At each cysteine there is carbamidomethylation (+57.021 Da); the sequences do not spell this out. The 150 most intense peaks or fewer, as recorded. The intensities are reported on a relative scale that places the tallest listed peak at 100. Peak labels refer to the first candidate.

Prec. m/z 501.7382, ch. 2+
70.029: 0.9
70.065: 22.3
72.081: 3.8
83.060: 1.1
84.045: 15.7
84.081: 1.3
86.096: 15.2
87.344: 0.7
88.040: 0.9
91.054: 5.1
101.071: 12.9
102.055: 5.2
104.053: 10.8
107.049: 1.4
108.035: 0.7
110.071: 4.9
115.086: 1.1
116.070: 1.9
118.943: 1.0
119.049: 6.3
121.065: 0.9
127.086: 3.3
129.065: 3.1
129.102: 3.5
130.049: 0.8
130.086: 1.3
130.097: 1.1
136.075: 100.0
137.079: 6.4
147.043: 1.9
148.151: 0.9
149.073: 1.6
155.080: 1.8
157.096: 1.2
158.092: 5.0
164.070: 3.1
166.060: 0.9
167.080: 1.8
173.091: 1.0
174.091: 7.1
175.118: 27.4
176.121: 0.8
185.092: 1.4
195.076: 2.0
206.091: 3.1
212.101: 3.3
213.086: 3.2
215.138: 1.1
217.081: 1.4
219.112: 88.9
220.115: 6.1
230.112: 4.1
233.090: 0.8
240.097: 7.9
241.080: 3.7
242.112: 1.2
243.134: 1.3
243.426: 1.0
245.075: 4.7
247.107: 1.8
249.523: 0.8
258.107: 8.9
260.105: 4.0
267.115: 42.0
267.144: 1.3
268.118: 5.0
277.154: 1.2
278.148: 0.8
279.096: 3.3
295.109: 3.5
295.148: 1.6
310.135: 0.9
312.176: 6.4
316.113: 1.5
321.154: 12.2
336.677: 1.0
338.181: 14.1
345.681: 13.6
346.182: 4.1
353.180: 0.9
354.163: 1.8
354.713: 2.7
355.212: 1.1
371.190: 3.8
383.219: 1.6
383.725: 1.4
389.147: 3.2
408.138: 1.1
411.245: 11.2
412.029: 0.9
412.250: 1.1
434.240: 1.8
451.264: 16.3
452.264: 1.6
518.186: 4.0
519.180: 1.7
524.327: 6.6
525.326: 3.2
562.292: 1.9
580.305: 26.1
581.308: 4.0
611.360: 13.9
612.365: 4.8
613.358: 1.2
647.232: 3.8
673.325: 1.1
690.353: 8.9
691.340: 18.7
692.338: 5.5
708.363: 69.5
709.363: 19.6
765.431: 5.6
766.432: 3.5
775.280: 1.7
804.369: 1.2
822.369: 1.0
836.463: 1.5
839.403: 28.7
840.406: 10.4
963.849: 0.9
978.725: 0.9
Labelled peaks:
175.12  y1
338.18  y2
451.26  y3
580.31  y4
708.36  y5
839.40  y6
295.11  b2
158.09  y1-NH3
321.15  y2-NH3
434.24  y3-NH3
562.29  y4-H2O
690.35  y5-H2O
691.34  y5-NH3
345.68  y5-H2O²⁺
267.12  a2
215.14  int(EI-CO)
230.11  int(QE-CO)
240.10  int(QE-H2O)
243.13  int(EI)
258.11  int(QE)
260.11  int(MQ)
277.15  int(IY)
353.18  int(QEI-H2O)
371.19  int(QEI)
389.15  int(MQE)
84.05  imm(E-H2O)
86.10  imm(L/I)
101.07  imm(Q)
102.06  imm(E)
104.05  imm(M)
136.08  imm(Y)
137.08  imm(Y) M+1
176.12  y1 M+1
268.12  a2 M+1
346.18  y5-H2O²⁺ M+1
452.26  y3 M+1
581.31  y4 M+1
692.34  y5-NH3 M+1
709.36  y5 M+1
840.41  y6 M+1
Match: YMQEIYR
Probability: 99%
Modified residues: none | Calculated monoisotopic mass: 1001.4641 Da | Error: -2.2 ppm | Explained intensity: 64% | Bond coverage: 6 of 6 | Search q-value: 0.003

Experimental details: The sample analysed here came from Mytilus edulis. Sample details: material: digestive gland mitochondria; extract: phosphoprotein enrichment; treatment: normoxic control. Protease for the digest: trypsin. Note that the instrument was Q Exactive.